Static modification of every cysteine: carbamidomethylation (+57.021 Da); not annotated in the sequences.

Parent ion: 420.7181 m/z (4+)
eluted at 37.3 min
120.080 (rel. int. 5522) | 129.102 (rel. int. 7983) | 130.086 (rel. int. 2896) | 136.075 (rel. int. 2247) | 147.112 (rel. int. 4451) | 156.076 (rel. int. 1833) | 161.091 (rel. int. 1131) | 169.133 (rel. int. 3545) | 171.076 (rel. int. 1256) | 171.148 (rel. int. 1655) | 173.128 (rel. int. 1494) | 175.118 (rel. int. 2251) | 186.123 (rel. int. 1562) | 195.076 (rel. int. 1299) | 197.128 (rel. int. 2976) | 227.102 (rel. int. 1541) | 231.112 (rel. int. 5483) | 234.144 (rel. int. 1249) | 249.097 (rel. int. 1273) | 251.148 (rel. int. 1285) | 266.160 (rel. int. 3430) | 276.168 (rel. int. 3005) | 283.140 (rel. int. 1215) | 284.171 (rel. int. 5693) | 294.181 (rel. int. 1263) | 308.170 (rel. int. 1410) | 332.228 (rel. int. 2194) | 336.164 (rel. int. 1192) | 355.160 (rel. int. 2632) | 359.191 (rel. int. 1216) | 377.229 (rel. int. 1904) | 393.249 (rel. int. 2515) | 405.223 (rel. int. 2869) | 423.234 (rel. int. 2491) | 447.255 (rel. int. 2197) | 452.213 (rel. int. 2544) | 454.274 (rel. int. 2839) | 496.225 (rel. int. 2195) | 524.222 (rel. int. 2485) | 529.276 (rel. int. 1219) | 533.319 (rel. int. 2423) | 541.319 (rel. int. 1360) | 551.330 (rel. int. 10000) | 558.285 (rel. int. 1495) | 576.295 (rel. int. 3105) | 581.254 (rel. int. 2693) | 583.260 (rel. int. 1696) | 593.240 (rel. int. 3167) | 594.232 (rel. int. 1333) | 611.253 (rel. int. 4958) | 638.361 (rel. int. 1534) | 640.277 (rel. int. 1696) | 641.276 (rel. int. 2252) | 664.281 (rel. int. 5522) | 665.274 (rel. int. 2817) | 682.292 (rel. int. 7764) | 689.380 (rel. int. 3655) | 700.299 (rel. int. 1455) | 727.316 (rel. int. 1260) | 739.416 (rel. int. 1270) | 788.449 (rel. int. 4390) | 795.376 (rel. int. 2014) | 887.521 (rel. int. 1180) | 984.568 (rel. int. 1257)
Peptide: EFQHSALQTSPGIHK (almost certain, 99%)
PTMs: none | Chemical formula: C74H114N22O23 | Calculated monoisotopic mass: 1678.8427 Da | Precursor mass error: +0.3 ppm | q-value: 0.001 | Protein match: NCKAP1 (MEDL_45277, A0A8S3TV25) | Residues: 283-297 | Organism: Mytilus edulis | Observed mass: 1678.843 Da
Peak labels:
147.112,y1
284.171,y2
454.274,y4
551.330,y5
276.168,y5^2
638.361,y6
739.416,y7
700.299,b6
129.102,y1-H2O
130.086,y1-NH3
266.160,y2-H2O
524.222,b4-H2O
611.253,b5-H2O
682.292,b6-H2O
795.376,b7-H2O
308.170,GIH internal
405.223,PGIH internal
120.080,imm. F

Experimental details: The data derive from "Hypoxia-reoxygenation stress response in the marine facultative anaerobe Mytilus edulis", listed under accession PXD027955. Species: Mytilus edulis. Experimental condition: material: digestive gland mitochondria; extract: phosphoprotein enrichment; treatment: normoxic control. The proteins underwent trypsin digestion. Data were collected on Q Exactive.